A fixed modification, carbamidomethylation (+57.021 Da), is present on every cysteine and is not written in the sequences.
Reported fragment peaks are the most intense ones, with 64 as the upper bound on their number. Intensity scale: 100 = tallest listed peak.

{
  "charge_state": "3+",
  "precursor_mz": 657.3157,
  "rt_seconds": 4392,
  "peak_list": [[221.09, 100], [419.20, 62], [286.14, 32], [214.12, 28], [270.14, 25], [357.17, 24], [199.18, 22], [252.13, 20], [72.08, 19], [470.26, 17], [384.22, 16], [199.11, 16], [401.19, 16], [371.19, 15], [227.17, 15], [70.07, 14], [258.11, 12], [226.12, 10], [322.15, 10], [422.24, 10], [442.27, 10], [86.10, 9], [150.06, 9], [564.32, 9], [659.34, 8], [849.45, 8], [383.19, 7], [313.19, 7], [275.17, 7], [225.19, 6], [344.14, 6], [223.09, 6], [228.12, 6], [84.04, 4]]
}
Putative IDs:
#1 VADALTQAVAHMDDLPTAM - good, 90%
Chemical formula: C83H136N22O29S2 | Explained intensity: 62% | Bonds covered: 6 of 18 | Stretches of unproven order: V1-D3, T6-L15, A18-M19
Annotation: imm P = 70.07, imm V = 72.08, imm L/I = 86.10, PT internal = 199.11, y2 = 221.09, ADA internal = 258.11, b3 = 286.14, y3 = 322.15, DDL internal = 344.14, b4 = 357.17, ADAL internal = 371.19, y4-H2O = 401.19, y4 = 419.20, a5 = 442.27, b5 = 470.26

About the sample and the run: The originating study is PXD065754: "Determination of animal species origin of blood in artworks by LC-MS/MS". The sample: extract: tryptic peptide digest. For digestion, trypsin was used. The measurements were made on timsTOF HT.